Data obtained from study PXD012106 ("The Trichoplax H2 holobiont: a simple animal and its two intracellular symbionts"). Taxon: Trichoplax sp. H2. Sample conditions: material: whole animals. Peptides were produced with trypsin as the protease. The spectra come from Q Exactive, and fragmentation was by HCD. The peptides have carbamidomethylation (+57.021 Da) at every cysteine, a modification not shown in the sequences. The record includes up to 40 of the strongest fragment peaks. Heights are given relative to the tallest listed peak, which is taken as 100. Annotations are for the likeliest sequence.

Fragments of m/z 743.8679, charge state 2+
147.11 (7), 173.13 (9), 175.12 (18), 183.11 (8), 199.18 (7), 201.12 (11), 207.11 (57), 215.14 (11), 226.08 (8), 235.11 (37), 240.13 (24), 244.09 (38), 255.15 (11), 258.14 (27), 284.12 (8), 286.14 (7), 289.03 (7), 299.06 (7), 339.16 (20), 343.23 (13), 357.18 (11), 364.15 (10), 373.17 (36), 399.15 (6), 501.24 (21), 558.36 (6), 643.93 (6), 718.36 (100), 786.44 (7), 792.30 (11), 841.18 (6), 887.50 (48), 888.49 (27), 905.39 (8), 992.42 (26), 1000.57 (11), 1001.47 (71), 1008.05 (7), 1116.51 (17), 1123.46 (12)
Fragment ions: 175.12 -> y1 +R; 718.36 -> y6; 1001.47 -> y9 +PAD; 501.24 -> y9++; 1116.51 -> y10 +D; 201.12 -> b2 +IS; 258.14 -> b3 +G; 183.11 -> b2-H2O; 240.13 -> b3-H2O; 173.13 -> a2; 284.12 -> DPA internal; 286.14 -> GLD internal; 373.17 -> SGLD internal; 399.15 -> DPAD internal
Best candidate: ISGLDPADPNFQGR (fairly high)
PTMs: none; Calculated mass: 1485.7212 Da; Precursor error: +0.0 ppm; Cleavages seen: 6 of 13; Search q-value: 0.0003; Source protein: Lipase domain-containing protein (TRIADDRAFT_57870, B3S1S7); Measured neutral mass: 1485.721 Da; Stretches of unproven order: I1-S2, P6-D8, P9-G13